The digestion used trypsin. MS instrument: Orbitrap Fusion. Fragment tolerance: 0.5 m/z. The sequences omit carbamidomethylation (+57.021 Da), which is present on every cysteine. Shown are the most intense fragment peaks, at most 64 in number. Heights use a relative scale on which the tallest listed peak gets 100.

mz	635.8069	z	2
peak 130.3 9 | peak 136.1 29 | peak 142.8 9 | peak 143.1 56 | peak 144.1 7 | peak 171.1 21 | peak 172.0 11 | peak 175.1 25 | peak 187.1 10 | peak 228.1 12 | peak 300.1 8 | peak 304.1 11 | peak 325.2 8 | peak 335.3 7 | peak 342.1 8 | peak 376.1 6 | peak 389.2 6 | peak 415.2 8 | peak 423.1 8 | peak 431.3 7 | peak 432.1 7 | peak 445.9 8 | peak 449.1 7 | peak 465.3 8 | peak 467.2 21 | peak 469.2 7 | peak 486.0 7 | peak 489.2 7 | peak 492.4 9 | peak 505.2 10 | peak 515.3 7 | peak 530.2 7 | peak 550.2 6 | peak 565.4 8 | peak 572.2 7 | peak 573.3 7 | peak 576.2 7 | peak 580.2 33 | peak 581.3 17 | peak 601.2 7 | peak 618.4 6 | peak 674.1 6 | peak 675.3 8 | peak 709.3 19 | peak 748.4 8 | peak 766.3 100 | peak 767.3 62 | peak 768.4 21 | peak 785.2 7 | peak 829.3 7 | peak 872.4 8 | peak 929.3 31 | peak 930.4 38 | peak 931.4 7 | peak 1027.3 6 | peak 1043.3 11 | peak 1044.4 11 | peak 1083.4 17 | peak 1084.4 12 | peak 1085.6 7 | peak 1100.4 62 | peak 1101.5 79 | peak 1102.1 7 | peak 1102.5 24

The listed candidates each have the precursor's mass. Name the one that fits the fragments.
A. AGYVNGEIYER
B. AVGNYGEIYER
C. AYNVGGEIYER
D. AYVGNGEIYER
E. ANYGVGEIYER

Pick B, AVGNYGEIYER. Series b and y, matched ions: 8 for A, 14 for B, 7 for C, 8 for D and 8 for E.

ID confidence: 0.99
What each peak is: 136.1 = imm(Y), 143.1 = a2, 171.1 = b2, 175.1 = y1, 228.1 = b3, 304.1 = y2, 325.2 = b4-17, 342.1 = b4, 449.1 = y3-18, 465.3 = y7^2, 467.2 = y3, 505.2 = b5, 580.2 = y4, 581.3 = y4 13C, 674.1 = b7-17, 709.3 = y5, 748.4 = y6-18, 766.3 = y6, 767.3 = y6 13C, 929.3 = y7, 1043.3 = y8, 1083.4 = y9-17, 1084.4 = y9-17 13C, 1100.4 = y9